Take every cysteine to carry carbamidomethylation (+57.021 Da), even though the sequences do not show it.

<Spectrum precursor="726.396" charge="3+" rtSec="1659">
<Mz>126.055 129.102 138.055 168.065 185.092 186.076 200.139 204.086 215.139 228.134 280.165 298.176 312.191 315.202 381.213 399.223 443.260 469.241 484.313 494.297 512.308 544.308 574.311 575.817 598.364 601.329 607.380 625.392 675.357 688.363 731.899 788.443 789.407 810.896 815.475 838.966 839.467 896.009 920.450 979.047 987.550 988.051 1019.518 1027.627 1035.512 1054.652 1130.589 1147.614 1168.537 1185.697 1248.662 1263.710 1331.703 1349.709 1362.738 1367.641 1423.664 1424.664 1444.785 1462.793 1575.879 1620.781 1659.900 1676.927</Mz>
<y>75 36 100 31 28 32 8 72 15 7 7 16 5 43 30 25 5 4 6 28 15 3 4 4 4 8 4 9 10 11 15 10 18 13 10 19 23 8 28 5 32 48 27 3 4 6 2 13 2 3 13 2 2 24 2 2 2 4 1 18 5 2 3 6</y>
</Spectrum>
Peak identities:
315.202  y3 +PAK
443.260  y5 +GA
544.308  y6 +T
601.329  y7 +G
688.363  y8 +S
789.407  y9 +T
920.450  y10 +M
1019.518  y11 +V
1147.614  y12 +K
574.311  y12^2
1248.662  y13 +T
1349.709  y14 +T
675.357  y14^2
1462.793  y15 +I
731.899  y15^2
1575.879  y16 +I
788.443  y16^2
1676.927  y17 +T
838.966  y17^2
185.092  b2 +SP
298.176  b3 +I
399.223  b4 +T
512.308  b5 +I
625.392  b6 +I
1054.652  b10
1185.697  b11 +M
1659.900  b17
129.102  y1-H2O
200.139  y2-H2O
1130.589  y12-NH3
1331.703  y14-H2O
1444.785  y15-H2O
280.165  b3-H2O
381.213  b4-H2O
494.297  b5-H2O
607.380  b6-H2O
484.313  a5
138.055  oxonium HexNAc fragment
168.065  oxonium HexNAc-2H2O
186.076  oxonium HexNAc-H2O
204.086  oxonium HexNAc
987.550  Y0^2
215.139  int. IT
312.191  int. PIT
839.467  y17^2+i
988.051  Y0^2+i
Assignment: SPITIITTKVMTSGTGAPAK plus O-linked sugar of composition HexNAc1 (+203.079 Da), site not determined (0.90)
Measured neutral mass: 2176.166 Da

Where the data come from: The sample is from Homo sapiens. Proteins were digested with trypsin. Peptides were fragmented with HCD.